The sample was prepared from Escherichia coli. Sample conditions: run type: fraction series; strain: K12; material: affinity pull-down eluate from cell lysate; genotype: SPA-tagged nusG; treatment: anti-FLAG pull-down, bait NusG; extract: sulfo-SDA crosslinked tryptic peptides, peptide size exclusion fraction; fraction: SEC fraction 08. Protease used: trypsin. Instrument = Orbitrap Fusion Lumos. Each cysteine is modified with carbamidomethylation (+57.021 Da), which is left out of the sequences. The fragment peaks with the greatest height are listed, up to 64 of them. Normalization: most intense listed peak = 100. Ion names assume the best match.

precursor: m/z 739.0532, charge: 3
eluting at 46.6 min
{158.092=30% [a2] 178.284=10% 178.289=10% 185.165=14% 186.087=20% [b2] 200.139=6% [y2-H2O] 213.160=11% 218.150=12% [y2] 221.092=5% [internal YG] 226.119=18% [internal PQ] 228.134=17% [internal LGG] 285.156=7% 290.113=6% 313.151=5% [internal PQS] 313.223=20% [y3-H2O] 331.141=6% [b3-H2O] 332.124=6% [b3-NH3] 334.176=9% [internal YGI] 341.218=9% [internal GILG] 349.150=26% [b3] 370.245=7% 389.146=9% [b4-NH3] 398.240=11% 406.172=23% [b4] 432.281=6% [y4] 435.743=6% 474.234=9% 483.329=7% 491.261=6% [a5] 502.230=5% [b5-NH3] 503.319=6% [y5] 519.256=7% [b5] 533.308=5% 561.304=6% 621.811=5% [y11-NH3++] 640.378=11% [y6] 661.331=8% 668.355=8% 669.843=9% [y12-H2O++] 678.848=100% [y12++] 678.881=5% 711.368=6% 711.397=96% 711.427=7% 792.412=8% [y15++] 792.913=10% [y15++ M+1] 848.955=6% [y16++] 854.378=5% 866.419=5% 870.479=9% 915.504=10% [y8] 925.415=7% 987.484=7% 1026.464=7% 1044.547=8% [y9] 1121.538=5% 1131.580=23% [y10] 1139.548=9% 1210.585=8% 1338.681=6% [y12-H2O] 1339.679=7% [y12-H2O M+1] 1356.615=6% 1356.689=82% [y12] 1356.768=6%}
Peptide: NAYGILGGIPQSEFQHATIAK
How sure: 99%
Modifications: none; Elemental formula: C100H155N27O30; Precursor mass error: -2.5 ppm; Intensity explained: 63%; Backbone bonds with an ion: 13 of 20; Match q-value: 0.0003; Residues whose order the peaks leave open: N1-A2, G7-I9, P10-Q11, F14-Q15, T18-I19, A20-K21